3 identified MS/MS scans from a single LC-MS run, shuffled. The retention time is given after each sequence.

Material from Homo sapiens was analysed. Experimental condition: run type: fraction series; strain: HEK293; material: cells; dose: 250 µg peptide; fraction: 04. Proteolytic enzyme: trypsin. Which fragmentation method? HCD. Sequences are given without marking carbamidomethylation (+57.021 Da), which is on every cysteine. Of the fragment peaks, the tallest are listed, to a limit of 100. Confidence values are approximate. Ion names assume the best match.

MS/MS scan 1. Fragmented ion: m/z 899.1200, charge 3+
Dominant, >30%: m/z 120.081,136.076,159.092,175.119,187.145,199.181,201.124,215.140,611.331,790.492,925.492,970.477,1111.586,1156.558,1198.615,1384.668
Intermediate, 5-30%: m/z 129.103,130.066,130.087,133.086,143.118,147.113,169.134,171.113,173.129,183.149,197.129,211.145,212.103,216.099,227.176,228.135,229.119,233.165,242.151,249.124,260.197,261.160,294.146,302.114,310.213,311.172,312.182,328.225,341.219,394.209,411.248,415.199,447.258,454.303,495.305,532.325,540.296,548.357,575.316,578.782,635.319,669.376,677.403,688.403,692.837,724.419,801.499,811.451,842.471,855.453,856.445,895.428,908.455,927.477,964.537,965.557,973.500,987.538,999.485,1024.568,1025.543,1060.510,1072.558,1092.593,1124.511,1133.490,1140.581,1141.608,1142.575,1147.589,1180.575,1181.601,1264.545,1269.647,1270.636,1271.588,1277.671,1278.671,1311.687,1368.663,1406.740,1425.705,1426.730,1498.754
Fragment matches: 175.119 = y1 | 312.182 = y2 | 411.248 = y3 | 540.296 = y4 | 611.331 = y5 | 724.419 = y6 | 811.451 = y7 | 925.492 = y8 | 1024.568 = y9 | 1111.586 = y10 | 1198.615 = y11 | 1311.687 = y12 | 1426.730 = y13 | 495.305 = b5 | 669.376 = b7 | 855.453 = b8 | 970.477 = b9 | 1156.558 = b10 | 578.782 = b10++ | 1269.647 = b11 | 635.319 = b11++ | 1384.668 = b12 | 692.837 = b12++ | 908.455 = y8-NH3 | 1181.601 = y11-NH3 | 415.199 = int. DWL | 159.092 = Imm-W
Assignment: RGPAISSWDWLDISSVNSLAEVHR [99%]
tR = 156.4 min

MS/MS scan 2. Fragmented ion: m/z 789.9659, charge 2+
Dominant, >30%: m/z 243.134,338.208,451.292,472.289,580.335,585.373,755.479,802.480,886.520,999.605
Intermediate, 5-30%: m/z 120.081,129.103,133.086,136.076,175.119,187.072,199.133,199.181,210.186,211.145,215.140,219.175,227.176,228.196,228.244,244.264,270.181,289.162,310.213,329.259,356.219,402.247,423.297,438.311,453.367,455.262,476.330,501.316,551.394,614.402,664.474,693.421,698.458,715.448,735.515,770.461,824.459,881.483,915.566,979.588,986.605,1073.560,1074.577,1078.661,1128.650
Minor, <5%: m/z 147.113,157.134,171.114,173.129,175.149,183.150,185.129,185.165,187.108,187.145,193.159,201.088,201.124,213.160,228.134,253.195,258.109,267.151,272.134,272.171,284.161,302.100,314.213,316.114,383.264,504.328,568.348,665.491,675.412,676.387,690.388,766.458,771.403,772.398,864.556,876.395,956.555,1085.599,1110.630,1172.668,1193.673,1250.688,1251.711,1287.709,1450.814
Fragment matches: 175.119 = y1 | 472.289 = y4 | 585.373 = y5 | 698.458 = y6 | 755.479 = y7 | 886.520 = y8 | 999.605 = y9 | 1128.650 = y10 | 338.208 = b3 | 451.292 = b4 | 580.335 = b5 | 693.421 = b6 | 824.459 = b7 | 881.483 = b8 | 455.262 = y4-NH3 | 568.348 = y5-NH3 | 1110.630 = y10-H2O | 675.412 = b6-H2O | 676.387 = b6-NH3 | 310.213 = a3 | 423.297 = a4 | 171.114 = int. GI | 173.129 = int. TV-CO | 183.150 = int. LP-CO | 199.181 = int. LL-CO | 201.124 = int. TV | 211.145 = int. LP | 215.140 = int. LE-CO | 227.176 = int. LL | 243.134 = int. LE | 356.219 = int. LLE
Assignment: [Gln->pyro-Glu]-QLLLELMGILPTVR [99%]
tR = 208.1 min

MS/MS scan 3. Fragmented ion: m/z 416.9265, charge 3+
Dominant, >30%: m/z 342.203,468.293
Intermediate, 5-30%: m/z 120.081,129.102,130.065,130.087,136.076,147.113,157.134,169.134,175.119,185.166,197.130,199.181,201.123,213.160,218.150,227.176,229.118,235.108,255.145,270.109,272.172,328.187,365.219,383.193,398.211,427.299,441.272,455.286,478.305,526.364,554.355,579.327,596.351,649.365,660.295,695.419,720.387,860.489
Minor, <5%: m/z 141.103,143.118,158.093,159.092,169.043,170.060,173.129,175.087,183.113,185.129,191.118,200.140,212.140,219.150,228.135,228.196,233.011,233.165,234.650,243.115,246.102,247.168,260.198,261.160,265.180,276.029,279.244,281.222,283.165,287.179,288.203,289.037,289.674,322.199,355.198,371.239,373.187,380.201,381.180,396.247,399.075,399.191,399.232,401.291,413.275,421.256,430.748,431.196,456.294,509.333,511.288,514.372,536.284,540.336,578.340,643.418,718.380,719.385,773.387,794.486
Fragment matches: 175.119 = y1 | 272.172 = y2 | 371.239 = y3 | 468.293 = y4 | 234.650 = y4++ | 596.351 = y5 | 695.419 = y6 | 794.486 = y7 | 227.176 = b2 | 342.203 = b3 | 455.286 = b4 | 554.355 = b5 | 158.093 = y1-NH3 | 255.145 = y2-NH3 | 579.327 = y5-NH3 | 199.181 = a2 | 328.187 = int. DLV | 441.272 = int. LDLV
Assignment: LLDLVVQPVPR [99%]
tR = 115.7 min